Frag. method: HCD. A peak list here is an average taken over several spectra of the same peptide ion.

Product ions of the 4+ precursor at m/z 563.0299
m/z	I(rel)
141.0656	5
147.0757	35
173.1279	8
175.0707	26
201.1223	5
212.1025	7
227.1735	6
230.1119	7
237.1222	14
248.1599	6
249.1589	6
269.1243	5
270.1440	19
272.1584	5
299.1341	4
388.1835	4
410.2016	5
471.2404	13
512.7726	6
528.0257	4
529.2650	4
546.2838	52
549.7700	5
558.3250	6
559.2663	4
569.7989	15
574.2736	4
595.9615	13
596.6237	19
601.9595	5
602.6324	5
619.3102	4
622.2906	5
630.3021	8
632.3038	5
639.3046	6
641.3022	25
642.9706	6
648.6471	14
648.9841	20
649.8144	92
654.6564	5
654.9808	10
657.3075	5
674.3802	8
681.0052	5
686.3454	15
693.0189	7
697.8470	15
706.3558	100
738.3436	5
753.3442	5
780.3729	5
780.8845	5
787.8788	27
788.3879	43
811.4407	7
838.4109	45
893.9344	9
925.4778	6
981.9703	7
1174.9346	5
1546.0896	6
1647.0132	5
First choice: SSLGTQTYIC(cam)NVNHKPSNTK (prob. 99%)
Modifications: carbamidomethylation on C10
Formula: C94H153N29O33S
Intensity explained: 68%
Peak labels:
  706.3558 y12^2
  649.8144 y11^2
  546.2838 y5
  788.3879 y13^2 13C
  147.0757 a2
  787.8788 y13^2
  175.0707 b2
  641.3022 y11-17^2
  270.1440 b3-18
  697.8470 y12-17^2
  569.7989 y10^2
  471.2404 y12^3
  654.9808 y17^3 13C
  893.9344 y15-17^2
  674.3802 y6
  173.1279 internal-SL-28
  811.4407 y7
  212.1025 internal-TQ-18
  230.1119 internal-TQ
  248.1599 y2
  925.4778 y8
  512.7726 y9^2
  657.3075 b7-18
  654.6564 y17^3
  201.1223 internal-SL
  601.9595 y15^3
  272.1584 internal-LGT
  574.2736 b6
  559.2663 y14^3
  529.2650 y5-17
  299.1341 internal-PSN
  388.1835 internal-GTQT